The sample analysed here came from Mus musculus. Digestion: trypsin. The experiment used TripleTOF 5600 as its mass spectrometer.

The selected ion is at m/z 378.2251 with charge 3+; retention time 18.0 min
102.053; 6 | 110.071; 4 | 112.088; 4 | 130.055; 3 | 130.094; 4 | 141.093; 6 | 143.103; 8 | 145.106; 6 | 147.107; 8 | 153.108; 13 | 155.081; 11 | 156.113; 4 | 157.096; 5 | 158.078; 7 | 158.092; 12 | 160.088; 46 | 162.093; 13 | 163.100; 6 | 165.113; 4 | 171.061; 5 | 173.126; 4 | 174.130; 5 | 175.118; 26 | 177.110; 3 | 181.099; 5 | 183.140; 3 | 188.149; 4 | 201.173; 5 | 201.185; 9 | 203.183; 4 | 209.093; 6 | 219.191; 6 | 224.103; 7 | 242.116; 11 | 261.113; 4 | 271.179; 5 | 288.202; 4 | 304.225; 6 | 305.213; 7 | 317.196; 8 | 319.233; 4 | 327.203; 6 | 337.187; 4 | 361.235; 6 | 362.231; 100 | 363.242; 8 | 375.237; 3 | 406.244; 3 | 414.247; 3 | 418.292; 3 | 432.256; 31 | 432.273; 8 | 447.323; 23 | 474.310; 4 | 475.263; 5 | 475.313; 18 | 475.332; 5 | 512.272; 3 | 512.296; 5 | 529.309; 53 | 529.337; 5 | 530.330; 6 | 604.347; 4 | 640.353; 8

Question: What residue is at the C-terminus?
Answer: Arginine [R].

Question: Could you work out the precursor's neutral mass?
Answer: The expression (m/z − 1.00728) × 3 evaluates to 1131.653 Da.

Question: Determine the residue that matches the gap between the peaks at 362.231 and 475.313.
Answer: The two peaks differ by 113.082; this matches leucine or isoleucine (L/I), residue mass 113.084.

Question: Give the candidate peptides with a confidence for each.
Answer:
1. [iTRAQ8plex]-GIEPGSLR, 99%

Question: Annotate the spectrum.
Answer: 362.231 -> b1+; 529.309 -> y5+; 432.256 -> y4+; 175.118 -> y1+; 447.323 -> a2+; 475.313 -> b2+; 158.092 -> y1-NH3+; 155.081 -> int PG; 640.353 -> y6-H2O+; 305.213 -> cleaved tag; 271.179 -> y2-NH3+; 288.202 -> y2+; 112.088 -> Imm-R-NH3; 414.247 -> y4-H2O+; 375.237 -> y3+

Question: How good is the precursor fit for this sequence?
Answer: Error in ppm: -1.8 (calculated m/z 378.2258).

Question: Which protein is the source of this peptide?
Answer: Ras GTPase-activating protein 1 (Rasa1, E9PYG6), residues 691 to 698.